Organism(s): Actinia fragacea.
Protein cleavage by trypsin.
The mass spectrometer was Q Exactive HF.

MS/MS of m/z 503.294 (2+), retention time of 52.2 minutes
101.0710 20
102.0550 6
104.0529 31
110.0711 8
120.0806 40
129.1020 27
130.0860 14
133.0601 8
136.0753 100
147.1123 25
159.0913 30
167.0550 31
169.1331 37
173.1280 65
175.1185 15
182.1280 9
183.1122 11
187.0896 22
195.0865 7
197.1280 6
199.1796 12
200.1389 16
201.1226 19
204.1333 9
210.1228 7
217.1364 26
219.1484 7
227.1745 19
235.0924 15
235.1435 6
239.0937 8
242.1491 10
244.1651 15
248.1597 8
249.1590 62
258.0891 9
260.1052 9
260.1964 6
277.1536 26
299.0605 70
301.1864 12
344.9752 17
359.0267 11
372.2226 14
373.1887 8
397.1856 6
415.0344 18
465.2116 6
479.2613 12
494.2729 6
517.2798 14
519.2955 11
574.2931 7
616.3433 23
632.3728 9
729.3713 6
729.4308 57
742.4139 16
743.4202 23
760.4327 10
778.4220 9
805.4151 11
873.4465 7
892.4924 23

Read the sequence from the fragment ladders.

Precursor at m/z 503.294 and 2+, hence neutral mass 1004.573 Da.

y series, C-terminal residue first, counted from water plus a proton (19.018):
y1 147.1123: +128.0945 = K
y2 244.1651: +97.0528 = P
y3 301.1864: +57.0213 = G
y4 372.2226: +71.0362 = A
y6 616.3433: +244.1207 = a mass that would fit F + P, or L/I + M
y7 729.4308: +113.0875 = L/I
y8 892.4924: +163.0616 = Y
How far from the last y ion to MH+? 113.09 = L/I

That gives LYL[244.1207]AGPK; these steps do not settle the rest. I and L are not distinguished.

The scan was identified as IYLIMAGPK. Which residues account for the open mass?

244.1207 Da is IM, whose residues add up to 244.125.
The whole peptide comes to 1004.573 Da, against 1004.573 measured.

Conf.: 99%
Peak annotations: 147.1123 y1; 244.1651 y2; 301.1864 y3; 372.2226 y4; 616.3433 y6; 729.4308 y7; 892.4924 y8; 277.1536 b2; 129.1020 y1-H2O; 130.0860 y1-NH3; 249.1590 a2; 260.1052 internal-MAG; 373.1887 internal-IMAG; 104.0529 Imm-M; 136.0753 Imm-Y